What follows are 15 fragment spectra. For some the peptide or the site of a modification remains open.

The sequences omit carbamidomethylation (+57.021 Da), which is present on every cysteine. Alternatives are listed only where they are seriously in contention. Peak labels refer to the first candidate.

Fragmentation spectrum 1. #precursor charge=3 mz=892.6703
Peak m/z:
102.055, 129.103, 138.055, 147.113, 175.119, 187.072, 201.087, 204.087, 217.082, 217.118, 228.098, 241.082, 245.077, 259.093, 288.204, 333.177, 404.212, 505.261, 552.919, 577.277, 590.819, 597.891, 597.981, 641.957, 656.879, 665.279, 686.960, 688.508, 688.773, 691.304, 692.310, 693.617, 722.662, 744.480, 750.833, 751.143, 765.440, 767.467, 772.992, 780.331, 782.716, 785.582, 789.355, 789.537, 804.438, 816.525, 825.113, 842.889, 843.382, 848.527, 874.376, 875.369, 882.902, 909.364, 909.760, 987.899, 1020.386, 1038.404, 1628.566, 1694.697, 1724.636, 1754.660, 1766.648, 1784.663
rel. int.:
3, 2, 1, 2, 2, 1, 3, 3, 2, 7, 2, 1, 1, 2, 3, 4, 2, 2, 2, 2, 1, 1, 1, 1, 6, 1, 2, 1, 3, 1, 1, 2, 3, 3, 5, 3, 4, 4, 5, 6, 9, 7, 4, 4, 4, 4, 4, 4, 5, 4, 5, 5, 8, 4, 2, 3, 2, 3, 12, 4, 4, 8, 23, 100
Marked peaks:
m/z 147.113: y1 +K
m/z 333.177: y3 +GE
m/z 404.212: y4 +A
m/z 505.261: y5 +T
m/z 909.364: y8 +EDC
m/z 1038.404: y9 +E
m/z 1766.648: b17
m/z 129.103: y1-H2O
m/z 1020.386: y9-H2O
m/z 228.098: b3-H2O
m/z 102.055: E immonium
Plausible peptides: {"SSAEEGEAEEADESSEEEDCTAGEK as its M+1 isotope": "90%"}
Monoisotopic mass: 2673.9832 Da
Explained intensity: 14%
From protein: Ribosome biogenesis protein BMS1 homolog (BMS1, Q14692)
Position in protein: 511-535
Precursor neutral mass: 2674.989 Da (M+1 peak)

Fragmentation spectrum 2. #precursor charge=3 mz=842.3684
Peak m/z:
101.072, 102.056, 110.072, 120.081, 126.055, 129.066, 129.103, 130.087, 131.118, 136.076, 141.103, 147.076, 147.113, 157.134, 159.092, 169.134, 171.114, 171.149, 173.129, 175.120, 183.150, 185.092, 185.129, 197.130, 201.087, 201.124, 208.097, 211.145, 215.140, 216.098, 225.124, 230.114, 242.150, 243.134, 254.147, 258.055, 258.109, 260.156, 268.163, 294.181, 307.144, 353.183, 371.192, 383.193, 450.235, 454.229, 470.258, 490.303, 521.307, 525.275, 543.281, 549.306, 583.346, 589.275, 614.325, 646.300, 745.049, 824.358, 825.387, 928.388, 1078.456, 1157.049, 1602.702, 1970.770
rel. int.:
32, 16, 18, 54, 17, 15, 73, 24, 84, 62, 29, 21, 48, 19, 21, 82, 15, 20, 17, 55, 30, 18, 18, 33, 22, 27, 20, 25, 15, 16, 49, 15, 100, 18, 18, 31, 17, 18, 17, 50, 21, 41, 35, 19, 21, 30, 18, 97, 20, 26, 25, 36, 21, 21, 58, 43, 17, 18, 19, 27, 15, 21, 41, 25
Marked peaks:
m/z 147.113: y1 +K
m/z 307.144: y2 +C
m/z 589.275: y6
m/z 646.300: y7 +G
m/z 928.388: y20^2+
m/z 1970.770: y21 +D
m/z 242.150: b2 +LQ
m/z 371.192: b3 +E
m/z 129.103: y1-H2O
m/z 130.087: y1-NH3
m/z 225.124: b2-NH3
m/z 353.183: b3-H2O
m/z 258.109: int EAG
m/z 101.072: Q immonium
m/z 102.056: E immonium
Plausible peptides: {"LQEALDAEMLEDEAGGGGAGPGGACK, carrying a sodium ion in place of a proton (+21.982 Da) at an undetermined site": "40%"}
Precursor neutral mass: 2524.083 Da

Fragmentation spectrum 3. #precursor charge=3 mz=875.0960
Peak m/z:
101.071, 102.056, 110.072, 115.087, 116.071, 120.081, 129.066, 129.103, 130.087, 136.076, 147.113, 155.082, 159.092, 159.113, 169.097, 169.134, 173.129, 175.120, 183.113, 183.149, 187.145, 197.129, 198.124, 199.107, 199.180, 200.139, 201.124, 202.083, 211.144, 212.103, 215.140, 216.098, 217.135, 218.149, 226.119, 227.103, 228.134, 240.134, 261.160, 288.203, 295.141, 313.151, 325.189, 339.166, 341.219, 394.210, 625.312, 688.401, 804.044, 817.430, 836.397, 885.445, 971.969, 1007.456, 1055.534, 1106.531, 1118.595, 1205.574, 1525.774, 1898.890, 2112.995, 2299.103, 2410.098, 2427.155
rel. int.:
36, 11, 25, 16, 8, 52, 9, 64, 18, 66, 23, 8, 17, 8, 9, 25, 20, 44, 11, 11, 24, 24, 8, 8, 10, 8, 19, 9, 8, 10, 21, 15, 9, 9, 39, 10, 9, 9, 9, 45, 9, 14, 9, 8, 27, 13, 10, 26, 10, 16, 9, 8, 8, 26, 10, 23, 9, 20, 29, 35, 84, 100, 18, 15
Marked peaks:
m/z 175.120: y1 +R
m/z 288.203: y2 +L
m/z 688.401: y6
m/z 817.430: y7 +E
m/z 1118.595: y10 +STL
m/z 885.445: y16^2+
m/z 1898.890: y17 +E
m/z 1007.456: y18^2+ +D
m/z 2112.995: y19 +V
m/z 1106.531: y20^2+ +V
m/z 2299.103: y21 +S
m/z 2427.155: y22 +Q
m/z 197.129: b2 +VP
m/z 325.189: b3 +Q
m/z 2410.098: y22-NH3
m/z 1205.574: y22-NH3^2+
m/z 394.210: b4-H2O
m/z 169.134: a2
m/z 173.129: int SL-CO
m/z 183.113: int SL-H2O
m/z 187.145: int TL-CO
m/z 198.124: int PQ-CO
m/z 201.124: int SL
m/z 215.140: int TL
m/z 216.098: int QS
m/z 226.119: int PQ
m/z 295.141: int PQS-H2O
m/z 313.151: int PQS
m/z 101.071: Q immonium
m/z 102.056: E immonium
Plausible peptides: {"VPQSVVDEEDSGLQSTLEASLELR + a sodium ion in place of a proton (+21.982 Da) (site open)": "90%"}
From protein: ATP-dependent RNA helicase DDX54 (DDX54, Q8TDD1)
Position in protein: 483-506
Precursor neutral mass: 2622.266 Da

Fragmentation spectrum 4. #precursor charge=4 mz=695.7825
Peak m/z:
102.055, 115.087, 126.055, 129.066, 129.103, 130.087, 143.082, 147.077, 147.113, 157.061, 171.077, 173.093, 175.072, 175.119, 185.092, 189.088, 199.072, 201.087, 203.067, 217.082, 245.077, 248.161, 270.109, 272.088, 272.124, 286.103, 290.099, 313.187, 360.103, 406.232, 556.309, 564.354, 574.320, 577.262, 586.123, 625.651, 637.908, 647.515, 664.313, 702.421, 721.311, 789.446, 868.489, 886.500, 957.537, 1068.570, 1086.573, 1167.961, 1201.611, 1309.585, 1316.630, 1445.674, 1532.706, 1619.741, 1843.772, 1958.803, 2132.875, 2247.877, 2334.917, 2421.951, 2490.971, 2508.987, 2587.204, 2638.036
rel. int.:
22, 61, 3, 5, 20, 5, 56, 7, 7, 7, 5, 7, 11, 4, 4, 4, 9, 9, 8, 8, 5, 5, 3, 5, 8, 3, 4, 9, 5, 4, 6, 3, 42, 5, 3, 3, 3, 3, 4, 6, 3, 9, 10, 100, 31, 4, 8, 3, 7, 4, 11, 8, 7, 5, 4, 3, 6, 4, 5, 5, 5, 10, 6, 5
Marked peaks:
m/z 147.113: y1 +K
m/z 248.161: y2 +T
m/z 406.232: y4 +GT
m/z 574.320: y6 +PA
m/z 702.421: y7 +K
m/z 789.446: y8 +S
m/z 886.500: y9 +P
m/z 957.537: y10 +A
m/z 1086.573: y11 +E
m/z 1201.611: y12 +D
m/z 1316.630: y13 +D
m/z 1445.674: y14 +E
m/z 1532.706: y15 +S
m/z 1619.741: y16 +S
m/z 1958.803: y19 +D[+21.9819]SD
m/z 2132.875: y21 +SS
m/z 2247.877: y22 +D
m/z 2334.917: y23 +S
m/z 1167.961: y23^2+
m/z 2421.951: y24 +S
m/z 2508.987: y25 +S
m/z 2638.036: y26 +E
m/z 143.082: b2 +AA
m/z 272.124: b3 +E
m/z 129.103: y1-H2O
m/z 130.087: y1-NH3
m/z 556.309: y6-H2O
m/z 868.489: y9-H2O
m/z 1068.570: y11-H2O
m/z 2490.971: y25-H2O
m/z 115.087: a2
m/z 129.066: int AG
m/z 147.077: int SS-CO
m/z 157.061: int SS-H2O
m/z 173.093: int AE-CO
m/z 175.072: int SS
m/z 185.092: int PS
m/z 189.088: int ES-CO
m/z 199.072: int ES-H2O
m/z 201.087: int AE
m/z 203.067: int SD
m/z 217.082: int ES
m/z 245.077: int ED
m/z 272.088: int SSD-H2O
m/z 290.099: int SSD
m/z 313.187: int PSK
m/z 360.103: int EDD
m/z 102.055: E immonium
Plausible peptides: {"AAESSSDSSDSDSSEDDEAPSKPAGTTK with a sodium ion in place of a proton (+21.982 Da); the site is not settled": "90%"}
From protein: Nucleolar and coiled-body phosphoprotein 1 (NOLC1, Q14978)
Position in protein: 358-385
Precursor neutral mass: 2779.101 Da

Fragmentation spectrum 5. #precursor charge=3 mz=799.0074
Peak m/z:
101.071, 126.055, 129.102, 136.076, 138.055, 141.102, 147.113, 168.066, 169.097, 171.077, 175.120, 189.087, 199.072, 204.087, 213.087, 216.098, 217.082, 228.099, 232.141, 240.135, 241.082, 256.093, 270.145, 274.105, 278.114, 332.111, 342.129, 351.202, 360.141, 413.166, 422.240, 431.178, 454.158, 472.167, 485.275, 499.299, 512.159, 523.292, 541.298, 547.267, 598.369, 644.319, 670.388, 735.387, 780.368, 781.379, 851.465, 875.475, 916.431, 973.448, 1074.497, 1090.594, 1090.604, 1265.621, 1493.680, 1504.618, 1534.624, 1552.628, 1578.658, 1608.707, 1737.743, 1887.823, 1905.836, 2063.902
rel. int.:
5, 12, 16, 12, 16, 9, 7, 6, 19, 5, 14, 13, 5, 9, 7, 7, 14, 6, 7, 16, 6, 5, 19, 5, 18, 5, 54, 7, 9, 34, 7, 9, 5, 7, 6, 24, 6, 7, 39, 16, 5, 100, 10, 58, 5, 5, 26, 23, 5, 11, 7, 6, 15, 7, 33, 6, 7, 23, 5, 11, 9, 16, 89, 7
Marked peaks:
m/z 175.120: y1 +R
m/z 232.141: y2 +G
m/z 547.267: y5 +PSM
m/z 644.319: y6 +P
m/z 916.431: y9 +GSQ
m/z 973.448: y10 +G
m/z 1074.497: y11 +T
m/z 1608.707: y17
m/z 1737.743: y18 +E
m/z 1905.836: y20 +PA
m/z 2063.902: y22 +GT
m/z 217.082: b2 +SE
m/z 332.111: b3 +D
m/z 1887.823: y20-H2O
m/z 199.072: b2-H2O
m/z 472.167: b5-H2O
m/z 189.087: a2
m/z 216.098: int TGG
m/z 240.135: int PAA
m/z 256.093: int DGT-H2O
m/z 270.145: int TPA
m/z 274.105: int DGT
m/z 101.071: Q immonium
Plausible peptides: {"SEDGTPAEDGTPAATGGSQPPSMGR with a sodium ion in place of a proton (+21.982 Da) (unlocalised)": "90%"}
From protein: Myb-binding protein 1A (MYBBP1A, Q9BQG0)
Position in protein: 1186-1210
Precursor neutral mass: 2394.000 Da

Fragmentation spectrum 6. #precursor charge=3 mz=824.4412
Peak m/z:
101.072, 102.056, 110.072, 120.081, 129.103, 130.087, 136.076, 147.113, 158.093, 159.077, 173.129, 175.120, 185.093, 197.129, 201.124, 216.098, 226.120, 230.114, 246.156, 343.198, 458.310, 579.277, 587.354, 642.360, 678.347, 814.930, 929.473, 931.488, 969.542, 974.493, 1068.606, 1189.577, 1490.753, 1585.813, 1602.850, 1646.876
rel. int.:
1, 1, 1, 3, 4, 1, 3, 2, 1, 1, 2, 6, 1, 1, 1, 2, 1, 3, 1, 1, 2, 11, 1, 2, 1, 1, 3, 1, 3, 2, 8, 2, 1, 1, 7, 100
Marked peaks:
m/z 175.120: y1 +R
m/z 158.093: y1-NH3
m/z 102.056: a1
m/z 201.124: a2
m/z 110.072: H immonium
m/z 120.081: F immonium
Plausible peptides: {"EVGVSITGTTVREERFEVLHGR": "25%", "LEFLHKTPVEEVPAAIAPFQGR, carrying a sodium ion in place of a proton (+21.982 Da) at an undetermined site": "5%"}
More than one sequence is compatible with the scan.
Precursor neutral mass: 2470.302 Da

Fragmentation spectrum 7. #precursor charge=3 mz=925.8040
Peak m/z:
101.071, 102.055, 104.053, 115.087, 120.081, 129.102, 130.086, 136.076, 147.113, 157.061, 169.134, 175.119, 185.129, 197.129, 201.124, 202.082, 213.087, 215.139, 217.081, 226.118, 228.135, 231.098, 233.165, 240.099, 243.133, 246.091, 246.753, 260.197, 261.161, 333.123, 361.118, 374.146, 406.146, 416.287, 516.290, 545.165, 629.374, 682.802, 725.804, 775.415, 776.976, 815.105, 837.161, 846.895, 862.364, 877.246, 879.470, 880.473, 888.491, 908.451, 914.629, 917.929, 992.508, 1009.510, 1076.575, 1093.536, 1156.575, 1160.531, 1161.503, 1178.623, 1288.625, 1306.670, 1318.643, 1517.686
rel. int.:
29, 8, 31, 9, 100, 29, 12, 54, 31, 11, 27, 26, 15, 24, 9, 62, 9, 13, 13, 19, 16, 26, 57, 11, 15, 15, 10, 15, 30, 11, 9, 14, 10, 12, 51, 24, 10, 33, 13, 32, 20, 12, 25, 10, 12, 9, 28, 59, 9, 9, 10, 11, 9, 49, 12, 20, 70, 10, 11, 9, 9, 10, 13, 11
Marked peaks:
m/z 147.113: y1 +K
m/z 260.197: y2 +I
m/z 416.287: y4 +GV
m/z 775.415: y7 +TEE
m/z 888.491: y8 +L
m/z 1076.575: y10 +ST
m/z 1306.670: y12 +ET
m/z 1093.536: y20^2+
m/z 261.161: b2 +IF
m/z 1160.531: b10
m/z 129.102: y1-H2O
m/z 130.086: y1-NH3
m/z 233.165: a2
m/z 101.071: Q immonium
m/z 102.055: E immonium
m/z 120.081: F immonium
Plausible peptides: {"IFTDLQSEGFPVIETSTLTEEGVIK plus a sodium ion in place of a proton (+21.982 Da), site not determined": "40%"}
Precursor neutral mass: 2774.390 Da

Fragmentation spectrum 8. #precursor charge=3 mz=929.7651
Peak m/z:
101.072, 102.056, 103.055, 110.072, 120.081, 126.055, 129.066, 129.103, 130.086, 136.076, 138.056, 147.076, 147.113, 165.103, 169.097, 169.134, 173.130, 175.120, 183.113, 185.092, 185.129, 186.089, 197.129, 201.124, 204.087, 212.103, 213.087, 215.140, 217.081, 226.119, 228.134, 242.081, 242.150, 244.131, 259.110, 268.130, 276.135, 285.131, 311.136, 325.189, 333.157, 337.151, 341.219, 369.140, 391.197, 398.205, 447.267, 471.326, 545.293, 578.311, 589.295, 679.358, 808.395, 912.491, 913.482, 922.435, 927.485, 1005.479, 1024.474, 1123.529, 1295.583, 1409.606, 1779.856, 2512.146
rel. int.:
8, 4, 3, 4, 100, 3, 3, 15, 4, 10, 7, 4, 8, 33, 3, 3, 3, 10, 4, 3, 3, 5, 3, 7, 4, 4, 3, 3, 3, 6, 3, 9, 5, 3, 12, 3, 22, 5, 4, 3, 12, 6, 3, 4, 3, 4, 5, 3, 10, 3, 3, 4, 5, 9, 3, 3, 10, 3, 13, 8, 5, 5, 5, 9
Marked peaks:
m/z 147.113: y1 +K
m/z 447.267: y4 +GSR
m/z 578.311: y5 +M
m/z 679.358: y6 +T
m/z 808.395: y7 +E
m/z 1024.474: y9 +SE
m/z 1123.529: y10 +V
m/z 1295.583: y12 +GD
m/z 2512.146: y24
m/z 276.135: b2 +FQ
m/z 333.157: b3 +G
m/z 129.103: y1-H2O
m/z 130.086: y1-NH3
m/z 259.110: b2-NH3
m/z 129.066: int GA
m/z 173.130: int LS-CO
m/z 183.113: int LS-H2O
m/z 186.089: int QG
m/z 197.129: int LT-H2O
m/z 201.124: int LS
m/z 215.140: int LT
m/z 217.081: int SE
m/z 228.134: int NL
m/z 101.072: Q immonium
m/z 102.056: E immonium
m/z 120.081: F immonium
Plausible peptides: {"FQGASNLTLSETQN[+0.9840]GDVSEETMGSRK": "70%", "FQGASN[+0.9840]LTLSETQNGDVSEETMGSRK": "10%"}
Too few site-determining ions to place the modification firmly.
From protein: ATP-dependent RNA helicase DDX18 (DDX18, Q9NVP1)
Position in protein: 27-52
Precursor neutral mass: 2786.273 Da

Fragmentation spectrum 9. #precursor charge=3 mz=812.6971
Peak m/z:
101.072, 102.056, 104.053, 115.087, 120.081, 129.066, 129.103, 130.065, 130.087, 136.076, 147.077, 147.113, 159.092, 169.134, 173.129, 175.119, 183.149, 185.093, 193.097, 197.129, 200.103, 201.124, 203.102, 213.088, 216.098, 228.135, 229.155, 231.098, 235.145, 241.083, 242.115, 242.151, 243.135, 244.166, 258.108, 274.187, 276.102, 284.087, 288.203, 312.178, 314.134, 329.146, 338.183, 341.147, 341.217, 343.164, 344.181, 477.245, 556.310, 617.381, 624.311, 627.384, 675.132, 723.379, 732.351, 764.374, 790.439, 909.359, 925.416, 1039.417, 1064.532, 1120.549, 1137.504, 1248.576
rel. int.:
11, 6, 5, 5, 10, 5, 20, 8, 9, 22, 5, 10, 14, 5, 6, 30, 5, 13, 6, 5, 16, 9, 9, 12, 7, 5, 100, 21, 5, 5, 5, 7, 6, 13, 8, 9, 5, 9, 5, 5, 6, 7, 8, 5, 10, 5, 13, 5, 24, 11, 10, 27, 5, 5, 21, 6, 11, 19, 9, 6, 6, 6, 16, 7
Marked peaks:
m/z 229.155: y2 +PL
m/z 925.416: y10
m/z 1137.504: y12 +PD
m/z 200.103: b2 +QA
m/z 341.147: b4-NH3
m/z 101.072: a1
m/z 314.134: int PDT
m/z 329.146: int AQE
m/z 102.056: E immonium
Plausible peptides: {"QASAAQEAQEDGLPDTSSAAAADPL and a sodium ion in place of a proton (+21.982 Da), position not fixed by the fragments": "35%"}
Precursor neutral mass: 2435.069 Da

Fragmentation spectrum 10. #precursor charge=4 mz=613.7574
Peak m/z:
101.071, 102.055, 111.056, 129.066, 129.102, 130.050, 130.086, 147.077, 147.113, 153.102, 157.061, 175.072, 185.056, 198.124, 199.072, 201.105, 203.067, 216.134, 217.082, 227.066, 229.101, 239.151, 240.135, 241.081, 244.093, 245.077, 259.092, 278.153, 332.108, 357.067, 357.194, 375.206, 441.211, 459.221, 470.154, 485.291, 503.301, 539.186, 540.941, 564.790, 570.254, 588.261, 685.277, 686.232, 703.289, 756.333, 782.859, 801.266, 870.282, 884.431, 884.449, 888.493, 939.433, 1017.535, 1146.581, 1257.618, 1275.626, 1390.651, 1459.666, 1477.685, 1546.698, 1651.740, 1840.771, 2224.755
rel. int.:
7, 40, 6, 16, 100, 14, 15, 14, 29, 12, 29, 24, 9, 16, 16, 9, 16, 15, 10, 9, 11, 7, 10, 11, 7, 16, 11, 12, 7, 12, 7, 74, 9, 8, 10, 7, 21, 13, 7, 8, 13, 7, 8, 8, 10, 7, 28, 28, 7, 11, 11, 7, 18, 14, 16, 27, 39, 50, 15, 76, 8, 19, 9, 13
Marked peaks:
m/z 147.113: y1 +K
m/z 278.153: y2 +M
m/z 375.206: y3 +P
m/z 503.301: y4 +K
m/z 888.493: y7 +EQK
m/z 1017.535: y8 +E
m/z 1146.581: y9 +E
m/z 1275.626: y10 +E
m/z 1390.651: y11 +D
m/z 1477.685: y12 +S
m/z 782.859: y13^2+ +S
m/z 1651.740: y14 +S
m/z 216.134: b2 +KS
m/z 686.232: b6
m/z 801.266: b7 +D
m/z 129.102: y1-H2O
m/z 130.086: y1-NH3
m/z 357.194: y3-H2O
m/z 485.291: y4-H2O
m/z 564.790: y9-H2O^2+
m/z 1257.618: y10-H2O
m/z 1459.666: y12-H2O
m/z 1546.698: y13-H2O
m/z 198.124: b2-H2O
m/z 459.221: b5-H3PO4
m/z 539.186: b5-H2O
m/z 588.261: b6-H3PO4
m/z 703.289: b7-H3PO4
m/z 870.282: b8-H2O
m/z 147.077: int SS-CO
m/z 157.061: int SS-H2O
m/z 175.072: int SS
m/z 185.056: int DS-H2O
m/z 199.072: int SE-H2O
m/z 201.105: int PM-CO
m/z 203.067: int DS
m/z 217.082: int SE
m/z 227.066: int ED-H2O
m/z 229.101: int PM
m/z 241.081: int EE-H2O
m/z 245.077: int ED
m/z 259.092: int EE
m/z 332.108: int SED
m/z 101.071: Q immonium
m/z 102.055: E immonium
Plausible peptides: {"KSS[+79.9663]SSEDSSSDEEEEQKKPMK": "50%", "KSSS[+79.9663]SEDSSSDEEEEQKKPMK": "20%", "KSSSS[+79.9663]EDSSSDEEEEQKKPMK": "20%", "KS[+79.9663]SSSEDSSSDEEEEQKKPMK": "5%"}
Too few site-determining ions to place the modification firmly.
From protein: Nucleolar and coiled-body phosphoprotein 1 (NOLC1, Q14978)
Position in protein: 263-283
Precursor neutral mass: 2451.000 Da

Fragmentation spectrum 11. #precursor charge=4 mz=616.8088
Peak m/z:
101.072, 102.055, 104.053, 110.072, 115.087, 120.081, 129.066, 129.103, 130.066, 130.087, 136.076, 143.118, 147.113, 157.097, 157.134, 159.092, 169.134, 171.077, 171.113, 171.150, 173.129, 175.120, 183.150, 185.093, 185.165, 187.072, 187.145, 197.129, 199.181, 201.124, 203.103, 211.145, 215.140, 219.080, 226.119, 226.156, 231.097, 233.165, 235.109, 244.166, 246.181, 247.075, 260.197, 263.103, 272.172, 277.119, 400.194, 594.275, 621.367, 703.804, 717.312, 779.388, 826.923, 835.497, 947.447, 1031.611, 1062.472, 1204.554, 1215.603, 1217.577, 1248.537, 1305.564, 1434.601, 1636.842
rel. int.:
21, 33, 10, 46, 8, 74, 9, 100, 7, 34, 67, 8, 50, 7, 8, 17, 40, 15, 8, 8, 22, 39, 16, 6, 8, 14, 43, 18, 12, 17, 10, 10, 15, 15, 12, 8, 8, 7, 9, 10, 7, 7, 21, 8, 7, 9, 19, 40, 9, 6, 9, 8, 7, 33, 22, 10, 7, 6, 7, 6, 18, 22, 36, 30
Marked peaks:
m/z 147.113: y1 +K
m/z 246.181: y2 +V
m/z 173.129: y3^2+ +V
m/z 621.367: y5 +FE
m/z 835.497: y7 +TL
m/z 1031.611: y9 +PV
m/z 400.194: b4
m/z 594.275: b6 +GH
m/z 947.447: b9 +PQQ
m/z 717.312: b14^2+
m/z 129.103: y1-H2O
m/z 130.087: y1-NH3
m/z 101.072: Q immonium
m/z 102.055: E immonium
m/z 110.072: H immonium
m/z 120.081: F immonium
Plausible peptides: {"GRAN[+0.9840]GHPQQNGEGEPVTLFEVVK": "85%"}
Monoisotopic mass: 2463.2143 Da
Explained intensity: 43%
From protein: Cohesin subunit SA-1 (STAG1, Q8WVM7)
Position in protein: 70-92
Precursor neutral mass: 2463.206 Da

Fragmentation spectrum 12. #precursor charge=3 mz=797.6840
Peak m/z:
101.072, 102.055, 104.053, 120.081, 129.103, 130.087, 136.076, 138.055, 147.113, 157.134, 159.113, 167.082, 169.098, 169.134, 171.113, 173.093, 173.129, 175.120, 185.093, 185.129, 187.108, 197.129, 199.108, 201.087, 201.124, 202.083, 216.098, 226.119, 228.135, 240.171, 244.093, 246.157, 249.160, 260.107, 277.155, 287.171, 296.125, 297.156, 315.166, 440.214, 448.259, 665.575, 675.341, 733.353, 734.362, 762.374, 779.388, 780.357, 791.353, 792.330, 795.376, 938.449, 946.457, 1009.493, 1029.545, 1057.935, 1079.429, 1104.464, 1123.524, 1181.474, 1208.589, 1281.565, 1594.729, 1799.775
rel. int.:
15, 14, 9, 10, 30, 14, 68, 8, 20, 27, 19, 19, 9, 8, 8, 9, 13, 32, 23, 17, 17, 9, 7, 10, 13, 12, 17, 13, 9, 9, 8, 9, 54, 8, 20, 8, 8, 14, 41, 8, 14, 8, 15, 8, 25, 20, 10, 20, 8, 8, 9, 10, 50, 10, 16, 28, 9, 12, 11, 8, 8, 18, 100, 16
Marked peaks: no ion series assigned
Plausible peptides: unknown
Precursor neutral mass: 2390.030 Da

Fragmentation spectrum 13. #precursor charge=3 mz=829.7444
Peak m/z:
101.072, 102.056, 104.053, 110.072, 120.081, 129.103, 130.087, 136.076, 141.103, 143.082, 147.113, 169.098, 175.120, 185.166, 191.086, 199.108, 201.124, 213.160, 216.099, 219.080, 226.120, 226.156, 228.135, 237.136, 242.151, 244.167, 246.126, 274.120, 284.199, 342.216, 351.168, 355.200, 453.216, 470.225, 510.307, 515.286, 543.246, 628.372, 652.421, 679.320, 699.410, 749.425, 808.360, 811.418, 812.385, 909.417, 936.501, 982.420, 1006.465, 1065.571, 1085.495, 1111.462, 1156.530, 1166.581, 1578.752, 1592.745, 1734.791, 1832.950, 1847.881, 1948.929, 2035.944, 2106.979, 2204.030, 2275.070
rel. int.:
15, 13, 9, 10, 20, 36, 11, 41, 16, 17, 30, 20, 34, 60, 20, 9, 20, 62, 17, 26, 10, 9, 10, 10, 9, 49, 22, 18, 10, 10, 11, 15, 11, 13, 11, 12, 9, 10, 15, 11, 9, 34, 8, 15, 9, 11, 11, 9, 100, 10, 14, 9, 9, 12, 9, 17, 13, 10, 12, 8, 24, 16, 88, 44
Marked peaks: no ion series assigned
Plausible peptides: no confident match
Precursor neutral mass: 2486.211 Da

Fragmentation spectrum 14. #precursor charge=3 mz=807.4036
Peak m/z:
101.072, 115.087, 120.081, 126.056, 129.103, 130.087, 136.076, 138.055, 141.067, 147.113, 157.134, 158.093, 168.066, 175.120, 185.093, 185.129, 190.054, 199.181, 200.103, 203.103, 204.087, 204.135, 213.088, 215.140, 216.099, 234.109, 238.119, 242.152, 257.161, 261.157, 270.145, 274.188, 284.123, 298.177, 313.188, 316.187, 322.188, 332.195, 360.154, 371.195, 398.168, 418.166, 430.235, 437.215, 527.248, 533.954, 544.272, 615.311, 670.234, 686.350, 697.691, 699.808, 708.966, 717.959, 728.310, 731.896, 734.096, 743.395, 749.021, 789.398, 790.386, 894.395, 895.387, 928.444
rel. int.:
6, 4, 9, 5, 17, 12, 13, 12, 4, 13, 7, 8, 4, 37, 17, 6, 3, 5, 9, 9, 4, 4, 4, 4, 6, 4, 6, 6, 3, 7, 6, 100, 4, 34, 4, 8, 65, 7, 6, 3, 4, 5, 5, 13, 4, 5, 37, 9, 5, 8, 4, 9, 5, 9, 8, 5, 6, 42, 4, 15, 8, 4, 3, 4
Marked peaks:
m/z 175.120: y1 +R
m/z 203.103: b2 +TT
m/z 316.187: b3 +L
m/z 158.093: y1-NH3
m/z 185.093: b2-H2O
m/z 298.177: b3-H2O
m/z 101.072: Q immonium
m/z 120.081: F immonium
Plausible peptides: {"TTLLEGFAGVEEAREQNERNR as its M+1 isotope": "40%", "TTLLEGFAGVEEAREQNERN[+0.9840]R": "5%"}
A deamidated peptide is hard to tell from a heavier isotope of the unmodified one.
Precursor neutral mass: 2419.189 Da (M+1 peak)

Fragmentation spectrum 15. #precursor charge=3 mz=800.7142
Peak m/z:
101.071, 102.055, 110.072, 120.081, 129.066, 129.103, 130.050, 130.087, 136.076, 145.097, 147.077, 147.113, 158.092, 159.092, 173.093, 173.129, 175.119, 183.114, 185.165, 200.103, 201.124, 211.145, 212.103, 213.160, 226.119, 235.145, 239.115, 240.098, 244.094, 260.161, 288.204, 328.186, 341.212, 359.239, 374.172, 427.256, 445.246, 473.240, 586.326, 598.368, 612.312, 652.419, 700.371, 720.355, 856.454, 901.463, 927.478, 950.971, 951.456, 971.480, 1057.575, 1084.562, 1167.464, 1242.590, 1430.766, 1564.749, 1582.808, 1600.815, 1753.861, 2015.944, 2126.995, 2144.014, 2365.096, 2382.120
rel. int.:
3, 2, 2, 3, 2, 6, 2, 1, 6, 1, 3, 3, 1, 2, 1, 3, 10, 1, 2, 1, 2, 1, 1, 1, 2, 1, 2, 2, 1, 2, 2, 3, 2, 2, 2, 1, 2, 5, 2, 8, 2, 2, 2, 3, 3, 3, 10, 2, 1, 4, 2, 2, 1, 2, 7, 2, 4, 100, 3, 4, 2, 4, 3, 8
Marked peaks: no ion series assigned
Plausible peptides: no confident match
Precursor neutral mass: 2399.121 Da

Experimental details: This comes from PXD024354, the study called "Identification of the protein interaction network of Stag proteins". Source species: Homo sapiens. The peptides come from proteins digested with trypsin. Data acquired on Q Exactive. The software merged each recognised isotope cluster into one peak at charge 1.